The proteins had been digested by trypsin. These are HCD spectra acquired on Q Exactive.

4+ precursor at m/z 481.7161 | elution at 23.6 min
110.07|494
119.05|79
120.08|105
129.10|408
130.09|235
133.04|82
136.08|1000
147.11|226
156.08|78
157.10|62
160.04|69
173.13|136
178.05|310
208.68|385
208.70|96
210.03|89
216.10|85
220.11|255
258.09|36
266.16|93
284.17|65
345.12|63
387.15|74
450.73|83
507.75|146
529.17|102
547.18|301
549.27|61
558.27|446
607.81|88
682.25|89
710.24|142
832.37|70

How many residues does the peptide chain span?
17 residues.

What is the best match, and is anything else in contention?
{"C[+57.0215]PSSDYVTNAARSAC[+57.0215]HK": 0.99}

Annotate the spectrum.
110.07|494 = H immonium
119.05|79 = ?
120.08|105 = ?
129.10|408 = y1-H2O
130.09|235 = y1-NH3
133.04|82 = a1
136.08|1000 = Y immonium
147.11|226 = y1
156.08|78 = ?
157.10|62 = ?
160.04|69 = ?
173.13|136 = ?
178.05|310 = ?
208.68|385 = ?
208.70|96 = ?
210.03|89 = ?
216.10|85 = internal TN
220.11|255 = ?
258.09|36 = b2
266.16|93 = y2-H2O
284.17|65 = y2
345.12|63 = b3
387.15|74 = internal PSSD
450.73|83 = y8++
507.75|146 = y9++
529.17|102 = b5-H2O
547.18|301 = b5
549.27|61 = y10-H2O++
558.27|446 = y10++
607.81|88 = y11++
682.25|89 = a6
710.24|142 = b6
832.37|70 = ?

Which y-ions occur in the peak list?
y1, y2, y8, y9, y10 and y11.